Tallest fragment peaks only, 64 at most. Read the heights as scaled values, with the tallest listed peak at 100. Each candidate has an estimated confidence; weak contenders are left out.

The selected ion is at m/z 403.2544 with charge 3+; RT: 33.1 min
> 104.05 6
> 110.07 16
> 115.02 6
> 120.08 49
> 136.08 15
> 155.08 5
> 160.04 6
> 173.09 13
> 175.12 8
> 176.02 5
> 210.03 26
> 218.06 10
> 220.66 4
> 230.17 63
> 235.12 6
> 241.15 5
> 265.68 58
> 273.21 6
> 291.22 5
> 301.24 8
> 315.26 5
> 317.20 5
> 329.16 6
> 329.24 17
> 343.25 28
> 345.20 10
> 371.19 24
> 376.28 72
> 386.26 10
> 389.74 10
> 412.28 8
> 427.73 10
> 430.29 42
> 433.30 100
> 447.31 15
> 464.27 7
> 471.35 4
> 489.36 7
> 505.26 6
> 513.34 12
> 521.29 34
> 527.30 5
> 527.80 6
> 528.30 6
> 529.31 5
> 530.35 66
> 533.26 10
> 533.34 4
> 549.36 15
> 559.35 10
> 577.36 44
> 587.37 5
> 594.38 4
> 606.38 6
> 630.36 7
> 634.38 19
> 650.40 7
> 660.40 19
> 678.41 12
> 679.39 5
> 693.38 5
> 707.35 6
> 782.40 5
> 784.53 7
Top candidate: (tmt)-VTFTPGK(tmt)
Certainty: 98%
Mods: a TMT 6/10/11-plex tag on the N-terminus and a TMT 6/10/11-plex tag on K7 | Matched intensity: 59% | Source protein: AFG3 like matrix AAA peptidase subunit 2 (Afg3l2, F1LN92) | Residues: 197-203 | Taxon: Rattus norvegicus | Observed mass: 1206.741 Da | Residues whose order the peaks leave open: none
Peak assignments:
y2 433.30
y1 376.28
y3 530.35
cleaved tag 230.17
y3++ 265.68
immonium F 120.08
b3 577.36
b2 430.29
b4-H2O 660.40
b1 329.24
a3 549.36
b4 678.41
b3-H2O 559.35
y5++ 389.74
a1 301.24
b2-H2O 412.28
a4 650.40
PG internal 155.08

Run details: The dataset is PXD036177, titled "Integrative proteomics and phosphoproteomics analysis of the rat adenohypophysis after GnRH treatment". The origin of the sample is Rattus norvegicus. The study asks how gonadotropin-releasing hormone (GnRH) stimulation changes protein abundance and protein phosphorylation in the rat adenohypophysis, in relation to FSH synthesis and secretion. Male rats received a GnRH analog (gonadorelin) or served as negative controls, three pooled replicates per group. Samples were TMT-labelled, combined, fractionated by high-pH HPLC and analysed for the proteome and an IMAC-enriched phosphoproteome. Sample conditions: material: adenohypophysis; multiplexed conditions: negative control and GnRH (gonadorelin) treated. Protease: trypsin. These are HCD spectra acquired on Q Exactive HF.